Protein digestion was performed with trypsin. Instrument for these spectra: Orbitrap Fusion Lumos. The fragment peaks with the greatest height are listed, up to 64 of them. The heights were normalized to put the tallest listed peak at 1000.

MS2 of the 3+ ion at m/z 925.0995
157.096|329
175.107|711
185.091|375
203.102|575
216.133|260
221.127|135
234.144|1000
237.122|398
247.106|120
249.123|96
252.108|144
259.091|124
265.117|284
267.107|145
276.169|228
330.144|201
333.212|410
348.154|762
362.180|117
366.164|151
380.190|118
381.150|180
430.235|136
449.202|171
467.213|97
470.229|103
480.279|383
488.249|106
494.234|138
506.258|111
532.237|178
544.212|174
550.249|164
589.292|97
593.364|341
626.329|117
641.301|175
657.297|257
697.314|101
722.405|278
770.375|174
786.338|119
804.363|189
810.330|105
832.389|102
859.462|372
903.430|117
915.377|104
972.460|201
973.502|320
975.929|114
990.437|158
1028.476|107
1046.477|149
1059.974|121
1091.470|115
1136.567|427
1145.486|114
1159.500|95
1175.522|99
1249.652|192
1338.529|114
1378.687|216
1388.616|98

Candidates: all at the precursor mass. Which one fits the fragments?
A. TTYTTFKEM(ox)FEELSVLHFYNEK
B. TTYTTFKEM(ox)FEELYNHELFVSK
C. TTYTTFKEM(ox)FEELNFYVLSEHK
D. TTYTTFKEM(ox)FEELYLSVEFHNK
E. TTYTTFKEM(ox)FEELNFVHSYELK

Best fit: B
Per candidate, the matched b and y ions number 7 for A, 15 for B, 7 for C, 8 for D and 7 for E.

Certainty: 99%
What each peak is: 175.107 a2, 185.091 b2-H2O, 203.102 b2, 216.133 y2-H2O, 221.127 int(TF-CO), 234.144 y2, 237.122 int(TY-CO), 247.106 int(TY-H2O), 249.123 int(TF), 252.108 int(NH), 259.091 int(EE), 265.117 int(TY), 267.107 int(HE), 276.169 int(FK), 333.212 y3, 348.154 b3-H2O, 362.180 int(HEL-H2O), 366.164 b3, 380.190 int(HEL), 381.150 int(NHE), 430.235 y7²⁺, 449.202 b4-H2O, 467.213 b4, 480.279 y4, 494.234 int(NHEL), 506.258 int(TFKE), 544.212 int(YNHE), 550.249 b5-H2O, 593.364 y5, 697.314 b6-H2O, 722.405 y6, 859.462 y7, 972.460 b8, 973.502 y8, 1136.567 y9, 1249.652 y10, 1378.687 y11